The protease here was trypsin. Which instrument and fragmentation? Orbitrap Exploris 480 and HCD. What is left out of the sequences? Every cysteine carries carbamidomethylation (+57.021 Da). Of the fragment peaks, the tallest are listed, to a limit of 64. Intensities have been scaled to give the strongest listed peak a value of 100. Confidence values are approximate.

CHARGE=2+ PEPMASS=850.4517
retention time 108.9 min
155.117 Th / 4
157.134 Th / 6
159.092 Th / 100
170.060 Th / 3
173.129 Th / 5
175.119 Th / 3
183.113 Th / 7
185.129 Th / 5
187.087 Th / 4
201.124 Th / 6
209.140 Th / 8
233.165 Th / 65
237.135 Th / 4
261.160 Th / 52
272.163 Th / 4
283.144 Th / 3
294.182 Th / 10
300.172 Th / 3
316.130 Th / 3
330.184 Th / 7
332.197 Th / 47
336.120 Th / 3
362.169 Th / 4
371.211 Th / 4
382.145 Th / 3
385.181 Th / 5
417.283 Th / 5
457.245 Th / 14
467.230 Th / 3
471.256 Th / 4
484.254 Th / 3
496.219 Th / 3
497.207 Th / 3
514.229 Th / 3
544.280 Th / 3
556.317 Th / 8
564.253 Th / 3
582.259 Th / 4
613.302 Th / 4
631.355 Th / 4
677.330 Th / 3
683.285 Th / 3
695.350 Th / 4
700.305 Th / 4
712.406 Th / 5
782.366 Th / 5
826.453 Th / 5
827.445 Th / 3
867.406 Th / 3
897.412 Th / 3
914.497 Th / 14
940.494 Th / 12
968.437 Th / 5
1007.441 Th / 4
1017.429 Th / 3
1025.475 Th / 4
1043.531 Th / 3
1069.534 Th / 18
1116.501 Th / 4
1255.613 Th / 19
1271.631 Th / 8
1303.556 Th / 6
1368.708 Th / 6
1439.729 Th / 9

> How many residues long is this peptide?
13 residues long.

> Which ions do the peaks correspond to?
157.134 int. IA-CO, 159.092 imm(W), 185.129 int. IA, 233.165 a2+, 261.160 b2+, 294.182 y2+, 300.172 int. LW, 316.130 int. WE, 332.197 b3+, 371.211 int. ALW, 385.181 int. NNK(fo), 457.245 y3+, 484.254 int. NNK(fo)V, 514.229 int. ENNK(fo), 556.317 y4+, 631.355 b5+, 695.350 b11-NH3++, 712.406 y5+, 826.453 y6+, 940.494 y7+, 1069.534 y8+, 1255.613 y9+, 1368.708 y10+, 1439.729 y11+

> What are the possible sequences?
1) FIALWENNK(fo)VYFK - good, 90%

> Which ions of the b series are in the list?
b2, b3 and b5.

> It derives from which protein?
30K protein 2 (101735447, E5EVW2), residues 148 to 160 (other genes whose proteins hold it: 1).

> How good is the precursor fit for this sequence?
Calculated m/z 850.4458 implies an error of +7.0 ppm.